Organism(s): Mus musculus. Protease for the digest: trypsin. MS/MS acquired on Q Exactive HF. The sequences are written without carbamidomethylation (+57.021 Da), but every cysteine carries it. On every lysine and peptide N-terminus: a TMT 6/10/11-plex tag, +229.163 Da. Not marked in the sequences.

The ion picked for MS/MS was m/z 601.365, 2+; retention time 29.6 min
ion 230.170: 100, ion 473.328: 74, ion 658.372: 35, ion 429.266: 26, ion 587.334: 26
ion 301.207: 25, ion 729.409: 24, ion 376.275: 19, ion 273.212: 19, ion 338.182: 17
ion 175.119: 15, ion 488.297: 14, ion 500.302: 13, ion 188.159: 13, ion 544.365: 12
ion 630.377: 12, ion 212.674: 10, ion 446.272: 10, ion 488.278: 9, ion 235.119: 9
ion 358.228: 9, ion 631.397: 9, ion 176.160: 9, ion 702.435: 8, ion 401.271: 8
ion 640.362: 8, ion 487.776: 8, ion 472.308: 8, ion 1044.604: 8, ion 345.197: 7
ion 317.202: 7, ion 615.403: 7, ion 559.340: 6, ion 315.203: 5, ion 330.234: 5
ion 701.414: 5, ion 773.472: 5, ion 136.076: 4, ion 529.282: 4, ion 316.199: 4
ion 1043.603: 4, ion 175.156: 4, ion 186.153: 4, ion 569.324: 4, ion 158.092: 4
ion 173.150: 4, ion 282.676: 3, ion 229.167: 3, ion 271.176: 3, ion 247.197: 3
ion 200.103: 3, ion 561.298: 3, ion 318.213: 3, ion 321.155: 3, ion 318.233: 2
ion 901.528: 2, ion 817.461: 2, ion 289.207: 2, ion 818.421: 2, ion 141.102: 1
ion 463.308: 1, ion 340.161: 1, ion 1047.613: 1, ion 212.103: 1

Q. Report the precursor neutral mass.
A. 1200.715 Da, obtained as 2 × (m/z − 1.00728).

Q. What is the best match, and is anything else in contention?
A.
#1 AQASAAPK - fairly confident, 90%

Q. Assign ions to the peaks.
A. [(200.103, "QA internal"), (230.170, "tag ion"), (273.212, "a1"), (301.207, "b1"), (376.275, "y1"), (401.271, "a2"), (429.266, "b2"), (472.308, "a3"), (473.328, "y2"), (500.302, "b3"), (544.365, "y3"), (559.340, "a4"), (569.324, "b4-H2O"), (587.334, "b4"), (615.403, "y4"), (630.377, "a5"), (640.362, "b5-H2O"), (658.372, "b5"), (701.414, "a6"), (702.435, "y5"), (729.409, "b6"), (773.472, "y6"), (901.528, "y7")]

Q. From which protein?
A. ATP synthase F(1) complex catalytic subunit beta, mitochondrial (Atp5f1b, P56480), residues 48 to 55.